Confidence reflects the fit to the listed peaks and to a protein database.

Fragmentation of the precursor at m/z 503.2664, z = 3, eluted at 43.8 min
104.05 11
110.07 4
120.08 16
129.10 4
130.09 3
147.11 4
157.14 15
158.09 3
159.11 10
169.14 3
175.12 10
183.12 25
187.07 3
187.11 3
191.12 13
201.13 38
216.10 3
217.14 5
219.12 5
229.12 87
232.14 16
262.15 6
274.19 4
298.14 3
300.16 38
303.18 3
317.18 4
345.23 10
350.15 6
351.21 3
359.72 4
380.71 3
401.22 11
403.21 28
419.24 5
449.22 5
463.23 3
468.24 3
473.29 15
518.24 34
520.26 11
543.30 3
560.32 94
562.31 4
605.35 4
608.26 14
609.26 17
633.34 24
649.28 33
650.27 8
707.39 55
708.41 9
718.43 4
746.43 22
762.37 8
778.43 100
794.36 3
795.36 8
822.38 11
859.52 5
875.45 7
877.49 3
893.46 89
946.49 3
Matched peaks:
- 104.05: immonium M
- 110.07: immonium H
- 158.09: y1-NH3
- 175.12: y1
- 232.14: y2
- 317.18: b6++
- 350.15: int. PDH
- 403.21: y4
- 449.22: int. PDHV
- 463.23: b4
- 518.24: y5
- 520.26: int. PDHVA
- 562.31: b5
- 605.35: a6
- 633.34: b6
- 649.28: y6
- 718.43: a7
- 746.43: b7
- 762.37: y7
- 859.52: b8
- 875.45: y8
- 946.49: y9
Ranked matches:
#1 IPDHVAIIMDGNGR [very strong]
Elemental formula: C64H106N20O20S
Precursor mass error: +10.6 ppm
Intensity explained: 25%
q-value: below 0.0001
Neutral mass: 1506.777 Da
Order not shown by the fragments: I1-H4, G11-N12
Likely co-fragmented peptide: IDAFSQIGR, 2+, precursor 503.78. Ions: b2 229.12, b3 300.16, y3 345.23, y4 473.29, y5 560.32, y6 707.39, y7 778.43, y8 893.46

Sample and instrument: The enzyme used for digestion was trypsin. Spectra were acquired by HCD fragmentation; the instrument was Q Exactive HF-X.